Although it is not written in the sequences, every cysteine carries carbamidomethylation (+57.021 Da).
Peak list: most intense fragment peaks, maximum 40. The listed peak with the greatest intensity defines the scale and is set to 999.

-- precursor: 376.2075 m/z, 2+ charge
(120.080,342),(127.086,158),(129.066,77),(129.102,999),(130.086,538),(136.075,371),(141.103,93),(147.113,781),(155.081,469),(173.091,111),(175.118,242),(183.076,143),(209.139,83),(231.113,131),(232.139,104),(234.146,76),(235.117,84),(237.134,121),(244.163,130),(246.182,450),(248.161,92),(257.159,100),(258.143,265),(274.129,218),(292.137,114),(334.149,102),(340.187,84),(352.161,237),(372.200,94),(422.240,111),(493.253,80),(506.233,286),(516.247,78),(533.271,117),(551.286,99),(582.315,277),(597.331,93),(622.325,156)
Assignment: GPHVDVK 0.85
Chemical formula: C33H54N10O10; Calculated monoisotopic mass: 750.4024 Da; Matched intensity: 54%; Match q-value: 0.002; Observed mass: 750.400 Da; Order not shown by the fragments: G1-P2, V4-D5
Fragment assignments:
127.09: a2
129.10: y1-H2O
130.09: y1-NH3
147.11: y1
155.08: b2
246.18: y2
274.13: b3-H2O
292.14: b3
352.16: HVD internal
506.23: b5
597.33: y5

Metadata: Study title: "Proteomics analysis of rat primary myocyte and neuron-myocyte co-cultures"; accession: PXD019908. The sample comes from Rattus norvegicus. For digestion, trypsin was used. Instrument used: Q Exactive.